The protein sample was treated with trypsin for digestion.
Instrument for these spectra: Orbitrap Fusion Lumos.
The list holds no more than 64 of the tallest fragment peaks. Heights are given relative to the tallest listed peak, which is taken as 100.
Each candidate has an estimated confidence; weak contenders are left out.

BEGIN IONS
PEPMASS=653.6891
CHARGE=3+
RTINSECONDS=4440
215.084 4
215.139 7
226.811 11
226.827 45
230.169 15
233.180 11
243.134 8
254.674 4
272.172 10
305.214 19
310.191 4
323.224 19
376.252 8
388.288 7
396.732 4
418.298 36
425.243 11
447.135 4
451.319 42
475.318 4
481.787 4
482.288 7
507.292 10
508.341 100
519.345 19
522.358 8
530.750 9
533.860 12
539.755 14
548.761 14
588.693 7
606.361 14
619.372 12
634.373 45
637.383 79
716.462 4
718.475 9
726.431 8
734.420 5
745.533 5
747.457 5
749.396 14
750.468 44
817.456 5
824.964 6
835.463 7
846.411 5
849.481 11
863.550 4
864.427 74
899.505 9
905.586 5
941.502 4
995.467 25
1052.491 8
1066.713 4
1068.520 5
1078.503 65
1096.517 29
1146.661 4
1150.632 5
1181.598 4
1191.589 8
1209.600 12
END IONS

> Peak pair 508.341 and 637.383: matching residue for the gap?
For a gap of 129.042, the match is glutamate (E), with residue mass 129.043.

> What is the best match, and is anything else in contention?
[+304.2071]-LTDDDMTIIEGK[+304.2071] (confident)

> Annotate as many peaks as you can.
451.319: y1+ +K[+304.2071]
508.341: y2+ +G
254.674: y2++
637.383: y3+ +E
750.468: y4+ +I
863.550: y5+ +I
418.298: b1+ +[+304.2071]-L
519.345: b2+ +T
634.373: b3+ +D
749.396: b4+ +D
864.427: b5+ +D
995.467: b6+ +M
1096.517: b7+ +T
1209.600: b8+ +I
619.372: y3-H2O+
310.191: y3-H2O++
846.411: b5-H2O+
1078.503: b7-H2O+
1191.589: b8-H2O+
1068.520: a7+
1181.598: a8+
215.139: internal TI
243.134: internal IE
447.135: internal TDDD
305.214: intact tag

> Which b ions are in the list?
b1, b2, b3, b4, b5, b6, b7 and b8.

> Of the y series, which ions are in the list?
y1, y2, y3, y4 and y5.